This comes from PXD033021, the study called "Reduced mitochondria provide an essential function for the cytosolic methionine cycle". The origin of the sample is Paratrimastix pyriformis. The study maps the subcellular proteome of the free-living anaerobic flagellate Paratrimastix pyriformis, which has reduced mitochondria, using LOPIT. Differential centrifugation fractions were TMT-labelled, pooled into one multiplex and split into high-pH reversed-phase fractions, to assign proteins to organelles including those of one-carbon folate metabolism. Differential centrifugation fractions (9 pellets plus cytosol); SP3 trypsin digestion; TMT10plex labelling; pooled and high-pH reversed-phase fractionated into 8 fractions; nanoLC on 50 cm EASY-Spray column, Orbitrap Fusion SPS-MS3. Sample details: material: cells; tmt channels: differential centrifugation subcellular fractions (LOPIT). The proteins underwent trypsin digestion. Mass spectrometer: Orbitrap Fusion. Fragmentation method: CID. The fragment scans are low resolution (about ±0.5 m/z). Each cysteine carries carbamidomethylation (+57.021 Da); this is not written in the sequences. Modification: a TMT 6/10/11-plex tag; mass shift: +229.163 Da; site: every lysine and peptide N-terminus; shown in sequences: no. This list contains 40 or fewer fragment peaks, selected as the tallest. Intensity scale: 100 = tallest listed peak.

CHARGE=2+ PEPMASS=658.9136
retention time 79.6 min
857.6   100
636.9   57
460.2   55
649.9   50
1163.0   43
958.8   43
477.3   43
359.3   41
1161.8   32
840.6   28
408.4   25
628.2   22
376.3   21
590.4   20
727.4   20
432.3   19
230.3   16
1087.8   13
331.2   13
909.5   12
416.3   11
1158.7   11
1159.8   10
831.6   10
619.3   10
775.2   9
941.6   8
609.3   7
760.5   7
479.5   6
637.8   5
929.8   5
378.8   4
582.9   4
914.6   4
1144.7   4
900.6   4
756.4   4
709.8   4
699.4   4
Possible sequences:
  ETPVALTK: 99%
Mods: only the fixed ones | Calculated monoisotopic mass: 1315.8117 Da | Intensity explained: 58% | Cleavages seen: 6 of 7 | Protein match: Narbonolide/10-deoxymethynolide synthase PikA1 (PAPYR_8948, A0ABQ8U9J5) | Protein positions: 8353-8360 | Organism: Paratrimastix pyriformis | Observed mass: 1315.813 Da | Order not fixed by the main ion series: V4-A5
Assigned peaks: 331.2: a1 | 359.3: b1 | 376.3: y1 | 432.3: a2 | 460.2: b2 | 477.3: y2 | 590.4: y3 | 649.9: precursor-H2O^2 | 699.4: a5 | 727.4: b5 | 760.5: y5 | 840.6: b6 or y6-NH3 | 857.6: y6 | 941.6: b7 | 958.8: y7